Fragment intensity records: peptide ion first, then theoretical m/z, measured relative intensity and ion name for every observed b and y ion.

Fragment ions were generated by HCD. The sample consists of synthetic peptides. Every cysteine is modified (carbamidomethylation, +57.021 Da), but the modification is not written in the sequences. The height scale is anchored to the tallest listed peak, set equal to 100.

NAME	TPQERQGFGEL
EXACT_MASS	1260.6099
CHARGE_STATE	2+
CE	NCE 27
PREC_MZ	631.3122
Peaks
pk 580.79 100 = y10++
pk 565.76 80 = b10++
pk 1001.48 28 = b9
pk 1063.52 20 = y9
pk 944.46 17 = b8
pk 935.46 16 = y8
pk 532.26 14 = y9++
pk 501.24 13 = b9++
pk 806.42 12 = y7
pk 199.11 11 = b2
pk 132.10 10 = y1
pk 612.31 9 = b5
pk 1130.52 9 = b10
pk 472.73 8 = b8++
pk 740.37 8 = b6
pk 318.17 6 = y3
pk 797.39 6 = b7
pk 456.21 5 = b4
pk 650.31 4 = y6
pk 1160.57 4 = y10
pk 261.14 3 = y2
pk 522.26 3 = y5
pk 327.17 2 = b3

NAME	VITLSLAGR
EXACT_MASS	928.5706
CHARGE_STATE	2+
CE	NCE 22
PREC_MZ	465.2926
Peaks
pk 717.43 100 = y7
pk 213.16 39 = b2
pk 503.29 29 = y5
pk 616.38 15 = y6
pk 314.21 11 = b3
pk 416.26 8 = y4
pk 303.18 6 = y3
pk 359.22 6 = y7++
pk 232.14 3 = y2
pk 415.76 3 = y8++
pk 830.51 3 = y8
pk 427.29 2 = b4
pk 514.32 1 = b5

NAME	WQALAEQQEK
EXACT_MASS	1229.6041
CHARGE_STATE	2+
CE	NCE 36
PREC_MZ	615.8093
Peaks
pk 916.47 100 = y8
pk 315.15 76 = b2
pk 732.35 75 = y6
pk 845.44 45 = y7
pk 661.32 43 = y5
pk 386.18 39 = b3
pk 404.21 38 = y3
pk 532.27 38 = y4
pk 147.11 16 = y1
pk 276.16 15 = y2
pk 1044.53 9 = y9
pk 699.35 3 = b6
pk 499.27 2 = b4

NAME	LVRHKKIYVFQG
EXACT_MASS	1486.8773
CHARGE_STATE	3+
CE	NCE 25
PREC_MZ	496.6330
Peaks
pk 642.90 100 = b10++
pk 569.37 58 = b9++
pk 706.93 9 = b11++
pk 204.10 7 = y2
pk 519.83 5 = b8++
pk 351.17 2 = y3
pk 506.32 2 = b4
pk 317.71 1 = b5++
pk 369.26 1 = b3
pk 381.76 1 = b6++
pk 438.30 1 = b7++

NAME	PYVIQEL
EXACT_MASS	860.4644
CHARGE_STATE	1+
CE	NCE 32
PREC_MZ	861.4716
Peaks
pk 360.19 100 = b3
pk 261.12 85 = b2
pk 473.28 15 = b4
pk 601.33 8 = b5
pk 132.10 5 = y1
pk 389.20 5 = y3
pk 730.38 5 = b6
pk 502.29 3 = y4

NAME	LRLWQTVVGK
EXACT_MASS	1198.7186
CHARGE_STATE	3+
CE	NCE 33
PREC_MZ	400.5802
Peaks
pk 204.13 100 = y2
pk 303.20 78 = y3
pk 270.19 39 = b2
pk 569.36 37 = b4
pk 147.11 27 = y1
pk 383.28 25 = b3
pk 503.32 25 = y5
pk 402.27 20 = y4
pk 697.41 16 = b5
pk 285.18 11 = b4++
pk 798.46 5 = b6
pk 349.21 3 = b5++
pk 527.31 3 = b9++
pk 631.38 2 = y6
pk 399.73 1 = b6++

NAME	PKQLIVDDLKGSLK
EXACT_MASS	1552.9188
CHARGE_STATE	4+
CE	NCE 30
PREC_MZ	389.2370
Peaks
pk 404.25 100 = y4
pk 487.78 99 = y9++
pk 438.25 89 = y8++
pk 323.22 67 = y6++
pk 532.35 67 = y5
pk 467.30 57 = b4
pk 875.48 57 = y8
pk 147.11 48 = y1
pk 354.21 42 = b3
pk 760.46 33 = y7
pk 380.73 31 = y7++
pk 226.15 28 = b2
pk 645.43 23 = y6
pk 580.38 19 = b5
pk 260.20 12 = y2
pk 234.15 11 = b4++
pk 266.68 10 = y5++
pk 347.23 9 = y3
pk 544.32 8 = y10++
pk 455.26 6 = b8++
pk 974.55 6 = y9
pk 290.69 4 = b5++
pk 397.74 4 = b7++
pk 679.45 3 = b6
pk 486.30 2 = y13+++
pk 909.50 2 = b8
pk 325.52 1 = y9+++
pk 363.22 1 = y10+++
pk 647.87 1 = b12++
pk 794.48 1 = b7

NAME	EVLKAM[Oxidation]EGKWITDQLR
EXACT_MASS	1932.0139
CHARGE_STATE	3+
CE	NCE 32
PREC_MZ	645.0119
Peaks
pk 632.34 100 = y5
pk 745.42 76 = y6
pk 931.50 54 = y7
pk 416.26 31 = y3
pk 229.12 30 = b2
pk 732.37 27 = y12++
pk 852.96 25 = y14++
pk 531.29 24 = y4
pk 796.42 22 = y13++
pk 175.12 11 = y1
pk 594.81 8 = b10++
pk 696.85 7 = y11++
pk 558.81 6 = y9++
pk 1002.53 6 = b9
pk 1116.62 5 = y9
pk 288.20 4 = y2
pk 342.20 4 = b3
pk 466.25 4 = y7++
pk 530.30 4 = y8++
pk 874.43 4 = b8
pk 541.33 3 = b5
pk 623.33 3 = y10++
pk 688.37 3 = b6
pk 817.41 3 = b7
pk 1059.59 3 = y8
pk 651.35 2 = b11++
pk 759.39 2 = b13++
pk 1245.66 2 = y10
pk 902.49 1 = y15++

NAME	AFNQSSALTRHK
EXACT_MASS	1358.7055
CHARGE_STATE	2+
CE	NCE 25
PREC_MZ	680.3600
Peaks
pk 571.31 100 = y10++
pk 899.51 69 = y8
pk 607.31 43 = b11++
pk 1076.55 36 = b10
pk 147.11 34 = y1
pk 812.47 34 = y7
pk 1213.61 32 = b11
pk 654.40 29 = y5
pk 725.44 26 = y6
pk 541.32 25 = y4
pk 548.25 22 = b5
pk 219.11 18 = b2
pk 1141.61 16 = y10
pk 440.27 15 = y3
pk 644.84 14 = y11++
pk 284.17 13 = y2
pk 1027.56 13 = y9
pk 461.21 12 = b4
pk 333.16 10 = b3

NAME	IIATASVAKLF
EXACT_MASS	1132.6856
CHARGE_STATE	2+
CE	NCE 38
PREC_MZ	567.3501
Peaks
pk 227.18 100 = b2
pk 407.27 32 = y3
pk 478.30 19 = y4
pk 298.21 18 = b3
pk 166.09 15 = y1
pk 279.17 13 = y2
pk 907.52 9 = y9
pk 664.40 7 = y6
pk 735.44 4 = y7
pk 836.49 4 = y8
pk 399.26 3 = b4
pk 577.37 3 = y5
pk 855.53 2 = b9
pk 1020.61 1 = y10